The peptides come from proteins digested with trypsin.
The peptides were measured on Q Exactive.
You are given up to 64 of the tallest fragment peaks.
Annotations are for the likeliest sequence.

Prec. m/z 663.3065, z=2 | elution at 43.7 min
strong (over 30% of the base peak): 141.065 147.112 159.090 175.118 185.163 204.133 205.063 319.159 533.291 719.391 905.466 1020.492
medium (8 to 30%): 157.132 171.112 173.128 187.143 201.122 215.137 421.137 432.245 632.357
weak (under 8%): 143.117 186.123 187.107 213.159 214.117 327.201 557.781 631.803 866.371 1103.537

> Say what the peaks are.
147.112  y1+ +K
204.133  y2+ +G
319.159  y3+ +D
432.245  y4+ +I
533.291  y5+ +T
632.357  y6+ +V
719.391  y7+ +S
905.466  y8+ +W
1020.492  y9+ +D
205.063  b2+ +M(ox)G
421.137  b4+ +TD
186.123  y2-H2O+
187.107  y2-NH3+
1103.537  y10-H2O+
141.065  b2-CH4SO+
173.128  internal VT-CO
187.143  internal TI-CO
201.122  internal VT
215.137  internal TI
159.090  W immonium

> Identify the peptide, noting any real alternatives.
M(ox)GTDWSVTIDGK - 99%

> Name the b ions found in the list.
b2 and b4.

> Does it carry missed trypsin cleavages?
Zero missed sites.

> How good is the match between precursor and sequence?
theoretical_mz=663.3057; error=+1.2 ppm.

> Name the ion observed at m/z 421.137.
The peak at m/z 421.137 comes from b4+, that is, the first 4 residues (MGTD), charge 1+.